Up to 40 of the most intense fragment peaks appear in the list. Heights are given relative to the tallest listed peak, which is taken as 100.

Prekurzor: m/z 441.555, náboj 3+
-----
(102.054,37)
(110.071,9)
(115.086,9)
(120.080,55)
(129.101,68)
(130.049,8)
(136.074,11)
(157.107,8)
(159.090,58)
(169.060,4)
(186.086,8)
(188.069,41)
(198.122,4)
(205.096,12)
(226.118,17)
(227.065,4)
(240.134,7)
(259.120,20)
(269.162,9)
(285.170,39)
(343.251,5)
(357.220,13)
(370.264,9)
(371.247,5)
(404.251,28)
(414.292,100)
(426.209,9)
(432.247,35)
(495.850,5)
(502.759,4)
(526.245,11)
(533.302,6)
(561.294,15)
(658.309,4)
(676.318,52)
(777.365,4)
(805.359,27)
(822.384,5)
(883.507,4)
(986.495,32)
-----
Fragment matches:
- 205.10: y1
- 285.17: b2
- 432.25: b3
- 561.29: b4
- 676.32: b5
- 805.36: b6
- 502.76: b8^2+
- 658.31: b5-H2O
- 986.50: b8-H2O
- 404.25: a3
- 777.37: a6
- 102.05: E immonium
- 120.08: F immonium
- 159.09: W immonium
Proposed peptides:
1. RQFEDEKANW: secure, 99%
Modified residues: none; Explained intensity: 50%; Bonds covered: 7 of 9; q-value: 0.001; From protein: Septin-7 (SEPTIN7, Q16181); Protein positions: 402-411; Precursor neutral mass: 1321.643 Da; Residues the ladder does not order: R1-Q2, K7-A8

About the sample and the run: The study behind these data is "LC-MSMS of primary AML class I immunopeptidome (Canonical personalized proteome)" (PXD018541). This sample is of Homo sapiens origin. The sample: material: leukemic blasts; clinical group: acute myeloid leukemia; extract: MHC class I peptides. The peptides went into the measurement without being digested by a protease. Spectra from Q Exactive HF.